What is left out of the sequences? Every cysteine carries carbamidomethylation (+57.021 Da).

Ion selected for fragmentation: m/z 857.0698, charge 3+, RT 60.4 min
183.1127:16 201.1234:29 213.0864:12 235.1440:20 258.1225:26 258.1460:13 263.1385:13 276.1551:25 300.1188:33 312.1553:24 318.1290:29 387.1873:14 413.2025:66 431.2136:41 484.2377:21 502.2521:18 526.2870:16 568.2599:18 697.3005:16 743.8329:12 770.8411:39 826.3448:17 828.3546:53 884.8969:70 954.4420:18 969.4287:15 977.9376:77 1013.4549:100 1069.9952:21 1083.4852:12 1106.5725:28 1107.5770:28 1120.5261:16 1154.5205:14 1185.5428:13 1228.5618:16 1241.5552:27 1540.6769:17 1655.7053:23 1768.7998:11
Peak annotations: y(2) +EK = 276.1551, y(4) +YE = 568.2599, y(5) +E = 697.3005, y(6) +E = 826.3448, y(7) +K = 954.4420, y(8) +E = 1083.4852, y(9) +A = 1154.5205, y(10) +S = 1241.5552, y(13) +GNQ = 1540.6769, y(13)^2+ = 770.8411, y(14) +D = 1655.7053, y(14)^2+ = 828.3546, y(15) +L = 1768.7998, y(15)^2+ = 884.8969, y(16)^2+ +W = 977.9376, y(17)^2+ +A = 1013.4549, y(18)^2+ +I = 1069.9952, y(19)^2+ +T = 1120.5261, y(21)^2+ +SE = 1228.5618, b(2) +IS = 201.1234, b(4) +ET = 431.2136, y(2)-18 = 258.1460, y(3)-18 = 387.1873, y(16)-17^2+ = 969.4287, b(2)-18 = 183.1127, b(3)-18 = 312.1553, b(4)-18 = 413.2025, b(5)-18 = 526.2870, int AW = 258.1225, int SET-18 = 300.1188, int SET = 318.1290
Putative peptide: ISETIAWLDGNQSAEKEEYEEK
Probability: 99%
Other contenders: none in contention
Theoretical neutral mass: 2568.1868 Da
Precursor error: +0.3 ppm
Share of listed intensity explained: 85%
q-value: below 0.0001
From protein: Molecular chaperones HSP70/HSC70, HSP70 superfamily (HSP, D8LI58)
Precursor neutral mass: 2568.188 Da
Order taken from the database: G10-Q12, Y19-E20, E21-K22

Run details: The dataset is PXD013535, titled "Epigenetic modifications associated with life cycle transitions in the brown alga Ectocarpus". Sample origin: Ectocarpus siliculosus. Recorded for this sample: strain: Ec32; material: histones from isolated nuclei; extract: acid-extracted histones, SDS-PAGE gel band, protease digest. Cleavage enzyme: trypsin. Mass spectrometer Q Exactive HF-X, fragmentation HCD.